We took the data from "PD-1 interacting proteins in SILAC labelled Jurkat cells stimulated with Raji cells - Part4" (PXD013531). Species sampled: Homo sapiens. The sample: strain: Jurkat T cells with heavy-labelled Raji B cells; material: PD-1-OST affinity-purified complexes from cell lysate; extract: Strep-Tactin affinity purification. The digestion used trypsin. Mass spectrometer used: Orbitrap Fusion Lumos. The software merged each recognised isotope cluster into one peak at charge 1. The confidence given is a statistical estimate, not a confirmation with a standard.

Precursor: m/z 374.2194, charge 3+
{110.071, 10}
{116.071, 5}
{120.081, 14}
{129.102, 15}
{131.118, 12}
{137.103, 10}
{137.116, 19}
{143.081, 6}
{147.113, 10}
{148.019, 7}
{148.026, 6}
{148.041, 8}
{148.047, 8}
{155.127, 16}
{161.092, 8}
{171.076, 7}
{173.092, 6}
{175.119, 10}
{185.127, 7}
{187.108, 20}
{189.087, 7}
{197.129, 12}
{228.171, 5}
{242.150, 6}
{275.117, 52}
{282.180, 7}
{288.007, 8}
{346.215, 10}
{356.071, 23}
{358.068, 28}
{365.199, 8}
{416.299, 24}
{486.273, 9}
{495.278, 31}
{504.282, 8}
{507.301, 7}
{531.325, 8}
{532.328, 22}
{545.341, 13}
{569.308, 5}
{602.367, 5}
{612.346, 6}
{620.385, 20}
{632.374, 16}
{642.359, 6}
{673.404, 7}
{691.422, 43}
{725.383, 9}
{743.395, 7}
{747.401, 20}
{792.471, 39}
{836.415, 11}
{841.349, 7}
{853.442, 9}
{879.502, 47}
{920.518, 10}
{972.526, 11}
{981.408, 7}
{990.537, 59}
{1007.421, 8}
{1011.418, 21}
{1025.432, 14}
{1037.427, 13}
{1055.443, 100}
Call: IQSTALR[+10.0083]GEK[+8.0142] (prob. 99%)
Mass error: -0.3 ppm
Bond coverage: 7 of 9
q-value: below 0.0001
Source protein: Acetyl-CoA carboxylase 1 (ACACA, Q13085)
Organism: Homo sapiens
Neutral mass: 1119.636 Da
Annotation:
137.116 y1-H2O
155.127 y1
242.150 b2
346.215 y6²⁺
495.278 y9-H2O²⁺
504.282 y9²⁺
507.301 y4
620.385 y5
691.422 y6
792.471 y7
879.502 y8
990.537 y9-NH3